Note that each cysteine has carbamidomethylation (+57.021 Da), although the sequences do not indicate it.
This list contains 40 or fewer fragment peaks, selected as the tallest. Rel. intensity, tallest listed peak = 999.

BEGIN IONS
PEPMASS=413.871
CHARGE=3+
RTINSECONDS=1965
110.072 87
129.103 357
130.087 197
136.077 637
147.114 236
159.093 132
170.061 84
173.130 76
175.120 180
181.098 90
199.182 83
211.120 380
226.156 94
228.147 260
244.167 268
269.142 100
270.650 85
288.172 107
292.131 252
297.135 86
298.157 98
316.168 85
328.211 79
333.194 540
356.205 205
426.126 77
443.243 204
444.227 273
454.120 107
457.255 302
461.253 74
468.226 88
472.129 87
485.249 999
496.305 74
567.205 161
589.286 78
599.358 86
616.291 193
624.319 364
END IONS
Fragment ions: 147.114: y1 +K; 333.194: y2 +W; 461.253: y3 +Q; 624.319: y4 +Y; 228.147: b2 +AR; 356.205: b3 +Q; 485.249: b4 +E; 616.291: b5 +M; 129.103: y1-H2O; 130.087: y1-NH3; 316.168: y2-NH3; 443.243: y3-H2O; 444.227: y3-NH3; 211.120: b2-NH3; 468.226: b4-NH3; 328.211: a3; 457.255: a4; 292.131: int. YQ; 136.077: imm Y; 159.093: imm W
Peptide call: ARQEMYQWK
Confidence in the match: 99%
Modified residues: none | Cleavages seen: 7 of 8 | Source protein: Polyunsaturated fatty acid lipoxygenase ALOX15B (ALOX15B, O15296) | Residues: 144-152 | Protein's organism: Homo sapiens | Residues the ladder does not order: A1-R2

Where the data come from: The sample was sourced from Homo sapiens. The experiment used HCD for fragmentation.